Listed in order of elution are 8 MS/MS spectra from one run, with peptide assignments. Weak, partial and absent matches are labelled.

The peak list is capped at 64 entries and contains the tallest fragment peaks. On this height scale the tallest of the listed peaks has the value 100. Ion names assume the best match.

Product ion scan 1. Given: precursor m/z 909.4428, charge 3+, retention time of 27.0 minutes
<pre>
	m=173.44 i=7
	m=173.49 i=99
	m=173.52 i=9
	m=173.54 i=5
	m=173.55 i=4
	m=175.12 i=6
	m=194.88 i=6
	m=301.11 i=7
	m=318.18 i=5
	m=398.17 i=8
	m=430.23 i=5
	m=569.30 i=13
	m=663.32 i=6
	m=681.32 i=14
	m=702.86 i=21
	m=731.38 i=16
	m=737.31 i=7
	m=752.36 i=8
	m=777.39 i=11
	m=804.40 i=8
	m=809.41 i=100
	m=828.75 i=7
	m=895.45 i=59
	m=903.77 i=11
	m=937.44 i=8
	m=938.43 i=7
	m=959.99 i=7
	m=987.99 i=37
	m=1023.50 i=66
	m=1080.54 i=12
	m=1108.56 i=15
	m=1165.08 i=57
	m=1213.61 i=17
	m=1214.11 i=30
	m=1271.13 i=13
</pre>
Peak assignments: 175.12 (y1) | 301.11 (b4) | 398.17 (b5) | 569.30 (y11(2+)) | 681.32 (b8) | 702.86 (y14(2+)) | 731.38 (y15(2+)) | 752.36 (b9) | 895.45 (y19(2+)) | 903.77 (parent-NH3(3+)) | 937.44 (b11) | 987.99 (y21(2+)) | 1023.50 (y22(2+)) | 1108.56 (y24(2+)) | 1165.08 (y25(2+)) | 1213.61 (y26(2+)) | 1214.11 (y26(2+) M+1)
Likeliest peptide: GEGGPP(+15.99)GIAGQP(+15.99)GGTGPP(+15.99)GPP(+15.99)GPQGVKGER (30%); none of these (70%)
Neutral mass: 2725.307 Da

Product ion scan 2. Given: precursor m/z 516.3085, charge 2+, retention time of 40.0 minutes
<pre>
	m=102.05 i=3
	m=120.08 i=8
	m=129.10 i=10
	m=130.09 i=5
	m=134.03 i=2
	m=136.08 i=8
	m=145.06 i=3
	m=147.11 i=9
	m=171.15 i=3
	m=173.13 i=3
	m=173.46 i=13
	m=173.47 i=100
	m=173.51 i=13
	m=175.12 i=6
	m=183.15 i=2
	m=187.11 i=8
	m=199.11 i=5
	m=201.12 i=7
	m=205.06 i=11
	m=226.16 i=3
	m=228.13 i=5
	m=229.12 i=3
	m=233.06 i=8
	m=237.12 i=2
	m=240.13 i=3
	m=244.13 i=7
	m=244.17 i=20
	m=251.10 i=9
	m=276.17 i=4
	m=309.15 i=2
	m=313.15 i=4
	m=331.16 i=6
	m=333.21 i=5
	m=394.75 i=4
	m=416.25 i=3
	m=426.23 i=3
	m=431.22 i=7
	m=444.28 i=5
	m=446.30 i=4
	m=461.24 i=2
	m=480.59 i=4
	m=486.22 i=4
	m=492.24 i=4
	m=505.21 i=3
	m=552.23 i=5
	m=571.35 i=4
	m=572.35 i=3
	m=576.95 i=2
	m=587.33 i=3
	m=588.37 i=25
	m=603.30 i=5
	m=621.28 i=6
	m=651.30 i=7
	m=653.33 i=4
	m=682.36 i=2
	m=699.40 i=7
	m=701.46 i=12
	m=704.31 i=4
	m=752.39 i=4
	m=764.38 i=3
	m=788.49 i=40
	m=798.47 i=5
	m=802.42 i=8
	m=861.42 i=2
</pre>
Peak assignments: 129.10 (y1-H2O) | 130.09 (y1-NH3) | 145.06 (b2) | 147.11 (y1) | 244.13 (b3) | 313.15 (b4-H2O) | 331.16 (b4) | 333.21 (y2) | 394.75 (y7(2+)) | 426.23 (b5-H2O) | 444.28 (y8(2+)) | 446.30 (y3) | 571.35 (y5-NH3) | 588.37 (y5) | 699.40 (b8) | 701.46 (y6) | 788.49 (y7)
Likeliest peptide: SGVSLAALK(+58.01)K (75%); none of these (25%)
Neutral mass: 1030.602 Da

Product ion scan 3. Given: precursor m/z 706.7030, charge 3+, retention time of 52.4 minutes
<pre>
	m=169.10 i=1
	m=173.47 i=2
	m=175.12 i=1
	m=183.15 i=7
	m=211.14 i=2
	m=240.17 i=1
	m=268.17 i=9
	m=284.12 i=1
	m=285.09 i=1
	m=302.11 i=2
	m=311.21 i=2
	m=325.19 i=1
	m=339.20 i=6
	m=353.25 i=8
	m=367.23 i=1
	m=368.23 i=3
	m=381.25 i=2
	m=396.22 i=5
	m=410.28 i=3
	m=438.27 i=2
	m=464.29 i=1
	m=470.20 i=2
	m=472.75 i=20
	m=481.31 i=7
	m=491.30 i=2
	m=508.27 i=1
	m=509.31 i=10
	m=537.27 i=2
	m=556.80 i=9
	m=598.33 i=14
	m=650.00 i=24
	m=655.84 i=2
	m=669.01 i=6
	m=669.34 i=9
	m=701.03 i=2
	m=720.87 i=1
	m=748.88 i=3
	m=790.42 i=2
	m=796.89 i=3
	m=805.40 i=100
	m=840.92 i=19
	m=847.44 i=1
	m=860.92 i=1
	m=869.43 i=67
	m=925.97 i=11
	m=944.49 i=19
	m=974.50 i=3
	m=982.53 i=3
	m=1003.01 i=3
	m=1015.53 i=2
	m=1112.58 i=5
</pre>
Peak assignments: 175.12 (y1) | 183.15 (internal PL-CO) | 211.14 (internal PL) | 240.17 (a3) | 268.17 (b3) | 325.19 (internal GPLG) | 339.20 (internal PLGA) | 353.25 (a4) | 381.25 (b4) | 410.28 (a5) | 438.27 (b5) | 481.31 (a6) | 491.30 (b6-H2O) | 509.31 (b6) | 598.33 (y12(2+)) | 650.00 (y20(3+)) | 655.84 (y13(2+)) | 669.01 (y21(3+)) | 669.34 (y21(3+) M+1) | 701.03 (parent-NH3(3+)) | 748.88 (y15(2+)) | 796.89 (y16-NH3(2+)) | 805.40 (y16(2+)) | 840.92 (y17(2+)) | 860.92 (y18-NH3(2+)) | 869.43 (y18(2+)) | 925.97 (y19(2+)) | 974.50 (y20(2+)) | 982.53 (y10) | 1003.01 (y21(2+))
Likeliest peptide: LGPLGAP(+15.99)GEDGRP(+15.99)GPP(+15.99)GSIGIR (65%); none of these (35%)
Neutral mass: 2117.087 Da

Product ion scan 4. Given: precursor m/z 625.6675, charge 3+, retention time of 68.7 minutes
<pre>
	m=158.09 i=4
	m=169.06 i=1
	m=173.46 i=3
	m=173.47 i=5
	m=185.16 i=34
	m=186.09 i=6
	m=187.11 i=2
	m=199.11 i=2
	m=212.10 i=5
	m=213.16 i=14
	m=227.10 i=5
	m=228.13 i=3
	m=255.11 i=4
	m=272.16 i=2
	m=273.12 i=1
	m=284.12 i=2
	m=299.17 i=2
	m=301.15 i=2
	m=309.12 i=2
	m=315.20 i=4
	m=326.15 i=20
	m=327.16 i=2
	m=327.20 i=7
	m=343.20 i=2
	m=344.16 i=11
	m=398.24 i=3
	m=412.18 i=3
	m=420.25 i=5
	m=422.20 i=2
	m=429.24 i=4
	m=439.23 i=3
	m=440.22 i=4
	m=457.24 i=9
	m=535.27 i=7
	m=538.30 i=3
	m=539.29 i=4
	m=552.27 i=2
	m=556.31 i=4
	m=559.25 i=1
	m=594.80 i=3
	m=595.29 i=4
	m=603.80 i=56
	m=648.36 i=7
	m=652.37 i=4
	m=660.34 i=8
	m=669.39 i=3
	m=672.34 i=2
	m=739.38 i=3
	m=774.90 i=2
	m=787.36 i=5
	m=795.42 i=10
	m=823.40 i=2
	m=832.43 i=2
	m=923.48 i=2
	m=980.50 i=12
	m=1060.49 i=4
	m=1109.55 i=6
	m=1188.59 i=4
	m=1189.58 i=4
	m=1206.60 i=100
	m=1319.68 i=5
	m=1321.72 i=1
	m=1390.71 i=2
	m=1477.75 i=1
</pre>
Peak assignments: 158.09 (internal NA-CO) | 185.16 (a2) | 186.09 (internal NA) | 187.11 (y1-H2O) | 199.11 (internal PE-CO) | 213.16 (b2) | 227.10 (internal PE) | 228.13 (internal LN) | 255.11 (internal NAS-H2O) | 272.16 (internal SAI) | 273.12 (internal NAS) | 284.12 (internal PEG) | 299.17 (internal LNA) | 315.20 (y2-H2O) | 327.20 (b3) | 343.20 (internal ASAI) | 344.16 (internal NASA) | 398.24 (b4) | 412.18 (internal PEGQ) | 420.25 (y3) | 535.27 (y4) | 538.30 (b6-H2O) | 539.29 (b6-NH3) | 556.31 (b6) | 559.25 (internal PEGQF) | 594.80 (y10-H2O(2+)) | 595.29 (y10-NH3(2+)) | 603.80 (y10(2+)) | 648.36 (y5) | 652.37 (b7-NH3) | 660.34 (y11(2+)) | 669.39 (b7) | 672.34 (internal PEGQFI) | 739.38 (y13(2+)) | 774.90 (y14(2+)) | 795.42 (y6) | 823.40 (y15-NH3(2+)) | 923.48 (y7) | 980.50 (y8) | 1109.55 (y9) | 1188.59 (y10-H2O) | 1189.58 (y10-NH3) | 1206.60 (y10) | 1319.68 (y11) | 1390.71 (y12) | 1477.75 (y13)
Likeliest peptide: VLNASAIPEGQFIDSKK(+58.01) (40%); VLNASAIPEGQFIDSK(+58.01)K (35%); none of these (25%)
Neutral mass: 1873.981 Da

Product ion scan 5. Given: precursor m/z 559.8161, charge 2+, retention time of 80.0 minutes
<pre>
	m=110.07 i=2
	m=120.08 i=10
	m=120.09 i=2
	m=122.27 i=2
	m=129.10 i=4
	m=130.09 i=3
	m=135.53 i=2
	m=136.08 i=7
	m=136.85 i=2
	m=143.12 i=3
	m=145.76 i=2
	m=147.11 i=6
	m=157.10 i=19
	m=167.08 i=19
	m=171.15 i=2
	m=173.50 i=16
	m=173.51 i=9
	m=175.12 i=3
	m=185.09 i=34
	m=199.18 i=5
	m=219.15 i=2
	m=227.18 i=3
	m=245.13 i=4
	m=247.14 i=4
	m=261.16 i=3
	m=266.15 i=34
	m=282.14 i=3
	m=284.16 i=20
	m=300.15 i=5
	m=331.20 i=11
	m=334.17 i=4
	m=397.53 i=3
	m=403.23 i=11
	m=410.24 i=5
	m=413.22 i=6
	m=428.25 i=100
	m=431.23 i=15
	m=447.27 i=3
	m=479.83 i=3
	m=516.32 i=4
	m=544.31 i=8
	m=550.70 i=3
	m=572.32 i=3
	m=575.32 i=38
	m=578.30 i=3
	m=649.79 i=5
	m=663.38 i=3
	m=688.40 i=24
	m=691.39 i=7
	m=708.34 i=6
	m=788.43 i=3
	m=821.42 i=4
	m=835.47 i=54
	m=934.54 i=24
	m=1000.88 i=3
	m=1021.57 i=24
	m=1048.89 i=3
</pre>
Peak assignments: 120.08 (imm(F)) | 129.10 (y1-H2O) | 130.09 (y1-NH3) | 147.11 (y1) | 157.10 (a2) | 167.08 (b2-H2O) | 185.09 (b2) | 219.15 (internal VF-CO) | 245.13 (internal FP) | 247.14 (internal VF) | 261.16 (internal FI) | 266.15 (b3-H2O) | 282.14 (internal PPS) | 284.16 (b3) | 331.20 (y3) | 334.17 (internal SVF) | 403.23 (a4) | 410.24 (y4-H2O) | 413.22 (b4-H2O) | 428.25 (y4) | 431.23 (b4) | 516.32 (a5) | 544.31 (b5) | 575.32 (y5) | 688.40 (y6) | 691.39 (b6) | 788.43 (b7) | 835.47 (y7) | 934.54 (y8) | 1021.57 (y9)
Likeliest peptide: PSVFIFPPSK (99%)
Monoisotopic mass: 1117.6172 Da
Precursor error: +0.4 ppm
Neutral mass: 1117.618 Da

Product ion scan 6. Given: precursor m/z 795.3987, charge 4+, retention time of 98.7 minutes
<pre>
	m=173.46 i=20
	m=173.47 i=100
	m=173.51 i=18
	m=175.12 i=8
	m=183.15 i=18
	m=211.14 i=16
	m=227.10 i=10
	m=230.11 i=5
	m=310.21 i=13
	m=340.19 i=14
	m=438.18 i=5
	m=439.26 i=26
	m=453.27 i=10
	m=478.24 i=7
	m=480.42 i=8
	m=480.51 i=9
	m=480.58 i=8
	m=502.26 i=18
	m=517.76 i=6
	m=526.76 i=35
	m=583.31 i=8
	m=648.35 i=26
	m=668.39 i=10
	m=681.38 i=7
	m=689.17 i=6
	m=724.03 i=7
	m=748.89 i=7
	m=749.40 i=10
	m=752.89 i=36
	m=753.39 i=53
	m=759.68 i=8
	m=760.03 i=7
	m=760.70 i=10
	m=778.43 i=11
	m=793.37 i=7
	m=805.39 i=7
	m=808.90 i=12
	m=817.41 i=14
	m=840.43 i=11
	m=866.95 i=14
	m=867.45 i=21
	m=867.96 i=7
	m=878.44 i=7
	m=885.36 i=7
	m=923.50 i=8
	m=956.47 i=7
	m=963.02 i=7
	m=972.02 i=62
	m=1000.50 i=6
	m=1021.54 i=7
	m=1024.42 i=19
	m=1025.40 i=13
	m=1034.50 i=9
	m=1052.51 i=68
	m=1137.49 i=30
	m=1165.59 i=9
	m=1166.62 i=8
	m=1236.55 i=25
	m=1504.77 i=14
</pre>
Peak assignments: 175.12 (y1) | 183.15 (internal PI-CO) | 211.14 (internal PI) | 227.10 (internal EP) | 310.21 (internal IVP) | 340.19 (internal PEI) | 439.26 (internal PIVE) | 453.27 (internal PEIL) | 478.24 (y8(2+)) | 502.26 (y13(3+)) | 517.76 (y9-H2O(2+)) | 526.76 (y9(2+)) | 583.31 (y10(2+)) | 648.35 (y17(3+)) | 668.39 (y5) | 752.89 (y13(2+)) | 753.39 (y13(2+) M+1) | 808.90 (y14-NH3(2+)) | 817.41 (y14(2+)) | 840.43 (y7) | 866.95 (y15(2+)) | 867.45 (y15(2+) M+1) | 923.50 (y16(2+)) | 963.02 (y17-H2O(2+)) | 972.02 (y17(2+)) | 1021.54 (y18(2+)) | 1024.42 (b9) | 1034.50 (y9-H2O) | 1052.51 (y9) | 1137.49 (b10) | 1165.59 (y10) | 1236.55 (b11) | 1504.77 (y13)
Likeliest peptide: YASIC(+58.01)QQN(+0.98)GIVPIVEPEILPDGDHDLKR (85%); none of these (15%)
Monoisotopic mass: 3177.5652 Da
Precursor error: +0.1 ppm
Neutral mass: 3177.566 Da

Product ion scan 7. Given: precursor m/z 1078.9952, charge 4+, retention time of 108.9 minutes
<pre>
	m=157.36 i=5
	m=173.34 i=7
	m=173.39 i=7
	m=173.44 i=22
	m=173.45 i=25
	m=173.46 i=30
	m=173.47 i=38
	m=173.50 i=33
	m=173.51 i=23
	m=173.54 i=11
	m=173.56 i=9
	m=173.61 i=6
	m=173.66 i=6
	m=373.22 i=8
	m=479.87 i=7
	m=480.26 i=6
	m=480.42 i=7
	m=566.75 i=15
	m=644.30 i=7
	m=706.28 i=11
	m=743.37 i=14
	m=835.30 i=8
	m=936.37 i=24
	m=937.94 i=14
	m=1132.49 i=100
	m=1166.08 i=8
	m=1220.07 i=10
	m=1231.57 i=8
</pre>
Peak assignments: 373.22 (y3) | 566.75 (y10(2+)) | 706.28 (y6) | 936.37 (y8) | 937.94 (y17(2+)) | 1132.49 (y10) | 1231.57 (y11)
Likeliest peptide: VEYTPYEEGLHSVDVTYDGSPVPSSPFQVPVTEGC(+58.01)DPTR with an M+1 precursor (60%); none of these (40%)
Neutral mass: 4311.952 Da (M+1 peak)

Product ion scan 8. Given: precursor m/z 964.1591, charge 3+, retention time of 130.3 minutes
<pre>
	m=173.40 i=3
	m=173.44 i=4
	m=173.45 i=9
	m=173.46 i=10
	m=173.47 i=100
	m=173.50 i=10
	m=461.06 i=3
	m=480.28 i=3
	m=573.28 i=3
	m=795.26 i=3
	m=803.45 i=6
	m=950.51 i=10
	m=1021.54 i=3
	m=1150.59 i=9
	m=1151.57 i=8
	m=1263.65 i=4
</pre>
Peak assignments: 803.45 (y7) | 950.51 (y8) | 1021.54 (y9) | 1150.59 (y10) | 1263.65 (y11)
Likeliest peptide: M(+15.99)QGTLEDQIISANPLLEAFGNAK(+58.01)TVR (30%); none of these (70%)
Neutral mass: 2889.455 Da

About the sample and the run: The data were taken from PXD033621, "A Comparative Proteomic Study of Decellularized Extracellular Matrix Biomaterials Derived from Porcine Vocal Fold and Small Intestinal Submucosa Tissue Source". Biological source: Sus scrofa. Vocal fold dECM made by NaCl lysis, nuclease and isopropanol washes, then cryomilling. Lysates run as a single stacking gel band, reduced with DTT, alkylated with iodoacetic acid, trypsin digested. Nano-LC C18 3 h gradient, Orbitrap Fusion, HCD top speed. Sample details: material: vocal fold; treatment: native (not decellularized). Digestion was done with trypsin. Note that the instrument was Orbitrap Fusion.